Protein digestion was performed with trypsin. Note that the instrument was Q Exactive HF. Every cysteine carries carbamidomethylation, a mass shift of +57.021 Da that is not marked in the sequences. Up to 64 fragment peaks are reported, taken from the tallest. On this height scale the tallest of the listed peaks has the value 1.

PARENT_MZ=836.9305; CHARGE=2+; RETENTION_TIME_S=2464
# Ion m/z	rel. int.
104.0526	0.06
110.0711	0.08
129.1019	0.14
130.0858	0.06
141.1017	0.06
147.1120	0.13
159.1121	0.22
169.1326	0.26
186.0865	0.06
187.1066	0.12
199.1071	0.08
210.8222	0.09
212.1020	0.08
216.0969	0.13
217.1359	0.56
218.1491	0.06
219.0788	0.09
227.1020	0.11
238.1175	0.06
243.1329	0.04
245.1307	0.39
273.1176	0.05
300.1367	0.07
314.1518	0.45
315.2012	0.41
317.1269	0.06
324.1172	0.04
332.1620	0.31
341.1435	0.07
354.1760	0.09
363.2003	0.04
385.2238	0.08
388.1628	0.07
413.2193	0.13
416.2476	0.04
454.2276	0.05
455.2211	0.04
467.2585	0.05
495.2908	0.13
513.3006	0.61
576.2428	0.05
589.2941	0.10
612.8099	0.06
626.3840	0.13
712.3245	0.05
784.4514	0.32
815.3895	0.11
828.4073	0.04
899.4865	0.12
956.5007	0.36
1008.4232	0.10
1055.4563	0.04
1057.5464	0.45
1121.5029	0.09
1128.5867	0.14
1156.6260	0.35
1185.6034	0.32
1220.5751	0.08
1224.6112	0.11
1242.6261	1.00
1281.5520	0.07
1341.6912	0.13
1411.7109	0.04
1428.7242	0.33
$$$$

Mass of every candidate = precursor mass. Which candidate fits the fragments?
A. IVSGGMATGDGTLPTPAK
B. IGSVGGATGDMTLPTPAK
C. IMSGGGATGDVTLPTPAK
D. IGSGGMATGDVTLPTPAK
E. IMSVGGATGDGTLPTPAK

(E)
Per candidate, the matched b and y ions number 11 for A, 7 for B, 10 for C, 6 for D and 17 for E.

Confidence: 99%
Fragment assignments: 104.0526 [immonium M]; 129.1019 [y1-18]; 130.0858 [y1-17]; 147.1120 [y1]; 159.1121 [int. SV-28]; 186.0865 [int. GGA]; 187.1066 [int. SV]; 199.1071 [int. PT]; 217.1359 [a2]; 218.1491 [y2]; 219.0788 [int. MS]; 245.1307 [b2]; 314.1518 [b3-18]; 315.2012 [y3]; 332.1620 [b3]; 413.2193 [b4-18]; 416.2476 [y4]; 495.2908 [y5-18]; 513.3006 [y5]; 612.8099 [y14-18^2+]; 626.3840 [y6]; 784.4514 [y8]; 828.4073 [p-17^2+]; 899.4865 [y9]; 956.5007 [y10]; 1057.5464 [y11]; 1128.5867 [y12]; 1185.6034 [y13]; 1224.6112 [y14-18]; 1242.6261 [y14]; 1341.6912 [y15]; 1411.7109 [y16-17]; 1428.7242 [y16]